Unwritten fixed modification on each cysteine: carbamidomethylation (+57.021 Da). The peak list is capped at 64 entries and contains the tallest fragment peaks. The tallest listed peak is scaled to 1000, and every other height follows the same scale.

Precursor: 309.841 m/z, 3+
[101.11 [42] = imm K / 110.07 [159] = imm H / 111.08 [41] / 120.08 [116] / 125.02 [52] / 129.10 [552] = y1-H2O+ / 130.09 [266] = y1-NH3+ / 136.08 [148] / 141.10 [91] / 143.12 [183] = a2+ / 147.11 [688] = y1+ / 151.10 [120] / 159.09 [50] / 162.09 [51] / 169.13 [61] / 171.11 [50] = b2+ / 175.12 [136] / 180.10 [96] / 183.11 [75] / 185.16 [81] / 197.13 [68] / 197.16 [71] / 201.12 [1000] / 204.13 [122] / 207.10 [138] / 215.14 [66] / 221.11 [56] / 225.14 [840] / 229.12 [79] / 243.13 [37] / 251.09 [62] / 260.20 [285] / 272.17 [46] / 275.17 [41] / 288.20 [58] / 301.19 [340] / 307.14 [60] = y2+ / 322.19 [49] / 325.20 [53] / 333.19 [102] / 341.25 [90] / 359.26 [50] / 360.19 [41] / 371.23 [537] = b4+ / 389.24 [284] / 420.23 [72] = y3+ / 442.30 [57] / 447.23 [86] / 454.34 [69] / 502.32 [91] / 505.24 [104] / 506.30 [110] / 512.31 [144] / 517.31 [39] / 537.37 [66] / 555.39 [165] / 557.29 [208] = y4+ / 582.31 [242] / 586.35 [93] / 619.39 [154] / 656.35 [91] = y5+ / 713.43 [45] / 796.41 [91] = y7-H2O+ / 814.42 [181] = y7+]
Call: LGTVHLCK - 99%
Modified residues: only the fixed ones; Elemental formula: C40H70N12O11S; Theoretical neutral mass: 926.5008 Da; Cleavages seen: 7 of 7; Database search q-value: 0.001; Order not fixed by the main ion series: none

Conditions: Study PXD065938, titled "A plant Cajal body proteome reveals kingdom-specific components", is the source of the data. Taxonomy: Nicotiana benthamiana. Conditions of this sample: material: leaf nuclear fractions and isolated Cajal bodies; extract: fluorescence-activated sorted nuclei and particles, crosslink reversed; method: label-free, Orbitrap Exploris 480, top20 HCD; pooled peak list. Digestion was done with trypsin. Peaks come from MaxQuant's processed lists, in which most multiply charged fragments are given as 1+.